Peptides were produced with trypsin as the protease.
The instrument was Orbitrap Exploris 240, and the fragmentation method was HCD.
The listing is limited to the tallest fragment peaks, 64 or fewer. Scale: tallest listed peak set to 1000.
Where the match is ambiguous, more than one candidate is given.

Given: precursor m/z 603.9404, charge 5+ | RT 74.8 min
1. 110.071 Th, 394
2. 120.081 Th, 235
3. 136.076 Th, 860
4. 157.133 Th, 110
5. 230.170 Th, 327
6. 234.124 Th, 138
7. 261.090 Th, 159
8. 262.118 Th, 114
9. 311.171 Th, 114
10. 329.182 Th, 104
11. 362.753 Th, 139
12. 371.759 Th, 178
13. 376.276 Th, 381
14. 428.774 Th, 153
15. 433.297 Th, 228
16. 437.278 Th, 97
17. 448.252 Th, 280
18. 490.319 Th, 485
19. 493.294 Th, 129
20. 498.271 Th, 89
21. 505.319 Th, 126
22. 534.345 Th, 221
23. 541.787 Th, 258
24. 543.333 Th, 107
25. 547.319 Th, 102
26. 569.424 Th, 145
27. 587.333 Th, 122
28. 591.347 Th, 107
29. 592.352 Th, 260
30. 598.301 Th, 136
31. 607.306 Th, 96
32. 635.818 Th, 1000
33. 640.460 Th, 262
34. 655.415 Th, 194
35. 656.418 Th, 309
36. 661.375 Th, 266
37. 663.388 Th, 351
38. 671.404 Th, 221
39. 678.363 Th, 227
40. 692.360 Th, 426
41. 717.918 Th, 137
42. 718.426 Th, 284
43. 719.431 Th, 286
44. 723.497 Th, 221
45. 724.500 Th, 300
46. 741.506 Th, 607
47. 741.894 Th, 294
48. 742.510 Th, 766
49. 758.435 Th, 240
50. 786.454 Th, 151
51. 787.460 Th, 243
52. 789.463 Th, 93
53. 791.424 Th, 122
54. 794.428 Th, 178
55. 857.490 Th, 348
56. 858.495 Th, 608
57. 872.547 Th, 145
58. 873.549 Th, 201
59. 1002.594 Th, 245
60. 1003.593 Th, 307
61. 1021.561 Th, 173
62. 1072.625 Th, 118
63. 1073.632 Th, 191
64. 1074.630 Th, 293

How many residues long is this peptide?
Residue count: 24.

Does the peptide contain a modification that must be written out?
Yes, this peptide carries a TMT 6/10/11-plex tag on the N-terminus and a TMT 6/10/11-plex tag on K24.

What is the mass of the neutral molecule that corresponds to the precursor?
3014.666 Da, i.e. (m/z − 1.00728) × 5.

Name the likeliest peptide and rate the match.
{"[TMT6plex]-ELVDTAHSMGIVVLLDVVHSHASK[TMT6plex]": "99%"}

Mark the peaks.
110.071  imm(H)
230.170  tag ion
376.276  y1
448.252  y6 2+
498.271  b7 2+
534.345  y3
541.787  b8 2+
547.319  y8 2+
598.301  b9-H2O 2+
607.306  b9 2+
635.818  b10 2+
661.375  y10 2+
671.404  y4
692.360  b11 2+
717.918  y11 2+
741.894  b12 2+
758.435  y5
791.424  b13 2+

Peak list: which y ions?
y1, y3, y4, y5, y6, y8, y10 and y11.

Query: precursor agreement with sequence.
Theoretical m/z 603.9399; mass error +0.9 ppm.

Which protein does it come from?
1,4-alpha-glucan-branching enzyme (Gbe1, Q9D6Y9), residues 271 to 294; number of other genes with the same peptide: 1.

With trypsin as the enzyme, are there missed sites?
None present.